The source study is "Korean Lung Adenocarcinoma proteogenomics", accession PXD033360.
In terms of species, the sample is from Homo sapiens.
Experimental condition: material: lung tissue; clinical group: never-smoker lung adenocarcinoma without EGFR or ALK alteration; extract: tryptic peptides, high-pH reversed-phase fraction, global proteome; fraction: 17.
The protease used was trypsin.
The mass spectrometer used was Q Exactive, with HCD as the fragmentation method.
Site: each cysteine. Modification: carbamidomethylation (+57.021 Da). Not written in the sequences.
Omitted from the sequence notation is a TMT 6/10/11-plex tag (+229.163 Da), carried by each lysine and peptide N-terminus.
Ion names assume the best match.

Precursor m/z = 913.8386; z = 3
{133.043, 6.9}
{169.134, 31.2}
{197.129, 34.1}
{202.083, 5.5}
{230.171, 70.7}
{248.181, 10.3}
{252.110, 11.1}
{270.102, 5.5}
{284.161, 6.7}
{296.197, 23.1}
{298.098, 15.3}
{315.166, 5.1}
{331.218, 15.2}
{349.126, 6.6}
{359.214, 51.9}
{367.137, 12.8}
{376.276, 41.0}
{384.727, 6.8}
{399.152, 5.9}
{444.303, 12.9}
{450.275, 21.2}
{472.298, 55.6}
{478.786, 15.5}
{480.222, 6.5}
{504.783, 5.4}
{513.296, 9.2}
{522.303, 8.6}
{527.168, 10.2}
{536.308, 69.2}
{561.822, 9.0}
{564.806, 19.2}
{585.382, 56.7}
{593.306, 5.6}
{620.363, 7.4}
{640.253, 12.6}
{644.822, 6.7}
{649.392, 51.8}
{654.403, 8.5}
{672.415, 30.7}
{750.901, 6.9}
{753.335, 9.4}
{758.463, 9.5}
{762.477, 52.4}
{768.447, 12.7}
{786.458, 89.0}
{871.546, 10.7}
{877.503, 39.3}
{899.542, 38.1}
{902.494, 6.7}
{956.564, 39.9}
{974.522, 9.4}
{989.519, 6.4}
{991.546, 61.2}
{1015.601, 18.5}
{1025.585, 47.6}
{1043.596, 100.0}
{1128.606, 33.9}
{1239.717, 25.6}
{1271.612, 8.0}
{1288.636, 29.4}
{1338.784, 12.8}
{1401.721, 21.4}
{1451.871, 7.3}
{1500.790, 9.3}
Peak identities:
133.04,imm C(cam)
169.13,internal PV-CO
197.13,internal PV
202.08,internal SN
230.17,tag ion
252.11,internal HN
270.10,internal CH-CO
284.16,internal SPV
296.20,internal PVV
298.10,internal CH
315.17,internal LSN
331.22,a1
359.21,b1
367.14,internal HND
376.28,y1
444.30,a2
472.30,b2
480.22,internal HNDL
527.17,internal CHND
536.31,y2
564.81,y7++
585.38,b3
644.82,y8++
649.39,y3
654.40,b4-H2O
672.42,b4
750.90,y10++
758.46,a5
762.48,y4
768.45,b5-H2O
786.46,b5
871.55,a6
877.50,y5
899.54,b6
956.56,b7
974.52,y6-NH3
989.52,b16++
991.55,y6
1015.60,a8
1025.59,b8-H2O
1043.60,b8
1128.61,y7
1239.72,b10
1271.61,y8-NH3
1288.64,y8
1338.78,b11
1401.72,y9
1451.87,b12
1500.79,y10
Ranked matches:
1. EILSNLGSPVVLCHNDLLCK (0.99)
Modifications: only the fixed ones
Calculated mass: 2738.4865 Da
Precursor error: +2.7 ppm
Intensity explained: 91%
Bonds covered: 18 of 19
Organism: Homo sapiens
Observed mass: 2738.494 Da